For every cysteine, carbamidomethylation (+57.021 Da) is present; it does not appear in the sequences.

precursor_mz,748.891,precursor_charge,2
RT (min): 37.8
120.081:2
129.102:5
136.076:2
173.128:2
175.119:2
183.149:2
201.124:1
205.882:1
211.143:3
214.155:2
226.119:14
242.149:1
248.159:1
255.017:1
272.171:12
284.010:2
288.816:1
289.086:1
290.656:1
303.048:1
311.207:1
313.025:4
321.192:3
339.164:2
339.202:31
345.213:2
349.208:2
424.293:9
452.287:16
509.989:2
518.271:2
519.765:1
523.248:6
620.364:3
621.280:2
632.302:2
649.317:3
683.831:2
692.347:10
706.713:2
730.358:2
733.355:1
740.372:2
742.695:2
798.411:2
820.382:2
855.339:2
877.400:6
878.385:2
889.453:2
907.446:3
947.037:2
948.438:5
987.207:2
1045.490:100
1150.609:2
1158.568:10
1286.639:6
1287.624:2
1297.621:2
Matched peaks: y1 = 175.119, y2 = 272.171, y6 = 632.302, y8 = 820.382, y9 = 877.400, y10 = 948.438, y11 = 1045.490, y11 2+ = 523.248, y12 = 1158.568, y13 = 1286.639, y14 2+ = 692.347, b2 = 211.143, b3 = 339.202, b4 = 452.287, y14-NH3 2+ = 683.831, b3-H2O = 321.192, a2 = 183.149, a3 = 311.207, a4 = 424.293, prec-NH3 2+ = 740.372, internal QL-CO = 214.155, internal PQ = 226.119, internal QL = 242.149
Putative peptide: LPQLPAGSTSGSEPR 99%
Mods: none; Formula: C63H105N19O23; Cleavages seen: 10 of 14; Organism: Homo sapiens; Neutral mass: 1495.767 Da; Order not shown by the fragments: S8-T9, S10-E13

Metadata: Species: Homo sapiens. The data were collected using HCD fragmentation.